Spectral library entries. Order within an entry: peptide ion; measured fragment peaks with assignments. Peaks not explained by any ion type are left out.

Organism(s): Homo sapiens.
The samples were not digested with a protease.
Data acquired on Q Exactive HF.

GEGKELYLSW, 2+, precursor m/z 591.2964
84.045 4 immonium E-H2O
84.081 23 immonium K-NH3
86.097 73 immonium L/I
102.055 3 immonium E
136.076 82 immonium Y
159.077 15 a2+
159.092 36 immonium W
183.113 3 LS-H2O internal
186.124 12 GK internal
187.072 15 b2+
201.123 4 LS internal
205.097 100 y1+
243.133 3 EL internal
244.093 4 b3+
249.159 3 LY-CO internal
274.119 8 y2-H2O+
277.155 5 LY internal
292.129 98 y2+
315.168 2 EGK internal
354.179 2 b4-H2O+
372.186 5 b4+
406.198 4 ELY internal
428.250 3 GKEL internal
483.220 4 b5-H2O+
501.231 12 b5+
614.313 19 b6+
749.382 4 a7+
759.364 5 b7-H2O+
777.378 34 b7+
890.459 12 b8+
977.497 6 b9+
Match probability: 0.99